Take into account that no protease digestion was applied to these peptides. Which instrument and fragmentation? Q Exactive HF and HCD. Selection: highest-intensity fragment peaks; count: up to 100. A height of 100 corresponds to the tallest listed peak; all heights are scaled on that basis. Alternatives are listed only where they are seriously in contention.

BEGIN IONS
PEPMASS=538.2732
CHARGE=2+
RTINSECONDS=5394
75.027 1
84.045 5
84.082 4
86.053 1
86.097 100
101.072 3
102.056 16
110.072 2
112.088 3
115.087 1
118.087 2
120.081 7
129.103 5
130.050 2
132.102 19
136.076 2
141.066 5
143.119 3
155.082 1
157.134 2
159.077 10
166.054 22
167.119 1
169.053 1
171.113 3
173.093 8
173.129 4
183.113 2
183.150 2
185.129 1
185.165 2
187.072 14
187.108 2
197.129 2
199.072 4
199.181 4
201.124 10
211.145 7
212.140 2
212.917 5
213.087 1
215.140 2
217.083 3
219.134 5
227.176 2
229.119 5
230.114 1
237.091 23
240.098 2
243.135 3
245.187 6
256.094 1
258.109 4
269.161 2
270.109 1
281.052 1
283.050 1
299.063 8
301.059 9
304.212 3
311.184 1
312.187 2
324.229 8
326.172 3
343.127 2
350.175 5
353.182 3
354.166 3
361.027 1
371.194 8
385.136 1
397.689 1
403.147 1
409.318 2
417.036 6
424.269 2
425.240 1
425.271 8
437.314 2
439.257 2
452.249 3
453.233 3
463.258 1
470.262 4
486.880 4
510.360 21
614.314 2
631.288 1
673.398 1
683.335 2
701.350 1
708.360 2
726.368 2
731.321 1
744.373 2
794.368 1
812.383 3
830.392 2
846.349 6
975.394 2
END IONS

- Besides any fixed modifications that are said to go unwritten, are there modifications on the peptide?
  Reportable modification: yes; oxidation on M10.

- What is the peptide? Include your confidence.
  GETDPLLIAM[+15.9949] [99%]

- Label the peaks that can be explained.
  84.045: immonium E-H2O, 86.097: immonium L/I, 102.056: immonium E, 159.077: a2, 166.054: y1, 173.093: y2-CH4SO, 187.072: b2, 237.091: y2, 270.109: b3-H2O, 324.229: int PLL, 326.172: int DPL, 350.175: y3, 385.136: b4-H2O, 403.147: b4, 437.314: int PLLI, 439.257: int DPLL, 463.258: y4, 673.398: y6, 708.360: b7-H2O, 726.368: b7